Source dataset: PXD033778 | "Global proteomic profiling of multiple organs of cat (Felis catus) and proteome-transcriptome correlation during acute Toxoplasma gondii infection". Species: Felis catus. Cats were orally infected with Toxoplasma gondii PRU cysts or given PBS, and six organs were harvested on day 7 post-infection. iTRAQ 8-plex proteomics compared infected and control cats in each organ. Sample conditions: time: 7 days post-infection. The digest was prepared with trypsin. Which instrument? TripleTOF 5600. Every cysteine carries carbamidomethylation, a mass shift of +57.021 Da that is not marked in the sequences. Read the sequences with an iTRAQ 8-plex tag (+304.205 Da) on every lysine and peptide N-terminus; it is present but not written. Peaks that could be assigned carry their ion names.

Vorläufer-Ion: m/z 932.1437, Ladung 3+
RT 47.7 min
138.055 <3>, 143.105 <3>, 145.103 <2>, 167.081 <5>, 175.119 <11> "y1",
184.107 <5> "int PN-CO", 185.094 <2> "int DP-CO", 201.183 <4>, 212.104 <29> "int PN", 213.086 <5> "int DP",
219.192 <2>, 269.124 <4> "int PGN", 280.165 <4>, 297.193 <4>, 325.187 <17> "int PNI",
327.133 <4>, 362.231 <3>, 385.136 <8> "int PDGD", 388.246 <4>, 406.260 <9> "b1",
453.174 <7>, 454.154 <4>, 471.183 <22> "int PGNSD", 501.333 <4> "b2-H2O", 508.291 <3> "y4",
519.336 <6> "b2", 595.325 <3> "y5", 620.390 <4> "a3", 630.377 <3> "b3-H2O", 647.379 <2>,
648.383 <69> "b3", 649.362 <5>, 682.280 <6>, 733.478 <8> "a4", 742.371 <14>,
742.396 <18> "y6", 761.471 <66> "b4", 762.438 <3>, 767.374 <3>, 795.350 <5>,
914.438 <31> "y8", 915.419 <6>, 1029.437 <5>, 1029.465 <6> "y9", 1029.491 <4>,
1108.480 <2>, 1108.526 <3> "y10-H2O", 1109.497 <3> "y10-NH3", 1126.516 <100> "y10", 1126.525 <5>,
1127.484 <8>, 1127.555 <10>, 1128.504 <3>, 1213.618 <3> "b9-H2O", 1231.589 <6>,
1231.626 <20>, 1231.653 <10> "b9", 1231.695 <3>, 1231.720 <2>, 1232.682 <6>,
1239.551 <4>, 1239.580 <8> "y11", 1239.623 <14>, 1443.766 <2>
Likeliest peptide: TLEIPGNSDPNIIPDGDFSSFVR, firm
Molecular formula: C117[13C]7H192N31[15N]O41
Monoisotopic mass: 2793.4128 Da
Share of listed intensity explained: 71%
Backbone bonds with an ion: 13 of 22
Protein: C4a anaphylatoxin (A0ABI7YU38)
Measured neutral mass: 2793.409 Da
Residues whose order the peaks leave open: P5-D9, P10-I12, G16-D17, S20-V22